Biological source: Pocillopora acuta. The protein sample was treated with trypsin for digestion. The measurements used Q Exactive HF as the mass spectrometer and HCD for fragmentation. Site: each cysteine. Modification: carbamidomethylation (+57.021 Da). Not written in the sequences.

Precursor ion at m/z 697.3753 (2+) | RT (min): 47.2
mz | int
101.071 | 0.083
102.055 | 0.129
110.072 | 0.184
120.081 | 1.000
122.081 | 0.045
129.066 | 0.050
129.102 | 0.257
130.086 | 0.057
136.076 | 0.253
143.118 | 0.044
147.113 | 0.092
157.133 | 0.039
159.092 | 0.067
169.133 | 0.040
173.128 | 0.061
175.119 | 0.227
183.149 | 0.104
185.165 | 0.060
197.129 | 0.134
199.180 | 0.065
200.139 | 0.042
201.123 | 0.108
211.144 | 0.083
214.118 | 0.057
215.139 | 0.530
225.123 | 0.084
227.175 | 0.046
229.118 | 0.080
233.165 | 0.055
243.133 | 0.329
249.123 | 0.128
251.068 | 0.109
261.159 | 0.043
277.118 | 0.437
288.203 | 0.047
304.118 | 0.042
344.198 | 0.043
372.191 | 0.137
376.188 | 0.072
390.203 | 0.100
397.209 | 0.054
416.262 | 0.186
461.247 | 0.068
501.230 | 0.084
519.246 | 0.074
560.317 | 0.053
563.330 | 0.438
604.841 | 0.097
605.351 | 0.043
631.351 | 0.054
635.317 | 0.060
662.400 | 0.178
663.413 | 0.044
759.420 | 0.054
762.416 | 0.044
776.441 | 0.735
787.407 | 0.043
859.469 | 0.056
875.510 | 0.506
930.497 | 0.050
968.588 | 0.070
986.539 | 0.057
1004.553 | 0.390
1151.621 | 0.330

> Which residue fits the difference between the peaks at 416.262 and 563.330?
The match is phenylalanine (F): gap 147.068, residue mass 147.068.

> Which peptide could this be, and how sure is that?
ELFEVNVFGALR
Estimated probability: 99%

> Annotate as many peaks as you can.
120.081 -> immonium F, 776.441 -> y7, 215.139 -> a2, 875.510 -> y8, 563.330 -> y5, 277.118 -> internal-FE, 1004.553 -> y9, 1151.621 -> y10, 243.133 -> b2, 175.119 -> y1, 416.262 -> y4, 662.400 -> y6, 372.191 -> b3-H2O, 102.055 -> a1, 249.123 -> internal-FE-CO, 201.123 -> internal-EV-CO, 390.203 -> b3, 501.230 -> b4-H2O, 225.123 -> b2-H2O, 101.071 -> internal-GA-CO, 229.118 -> internal-EV, 519.246 -> b4, 376.188 -> internal-FEV, 986.539 -> y9-H2O, 214.118 -> internal-VN, 233.165 -> internal-LF-CO, 759.420 -> y7-NH3, 129.066 -> internal-GA, 288.203 -> y2, 261.159 -> internal-LF

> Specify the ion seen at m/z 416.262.
mz=416.262; ion=y4; description=the last 4 residues (GALR), charge 1+

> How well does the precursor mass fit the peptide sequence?
The error is -2.9 ppm relative to the theoretical m/z of 697.3774.

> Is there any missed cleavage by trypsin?
Count: 0.

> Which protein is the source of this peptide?
Uncharacterized protein (pdam_00005321, A0A3M6U3G1, Pocillopora damicornis), residues 524 to 535 (shared; other genes: 1).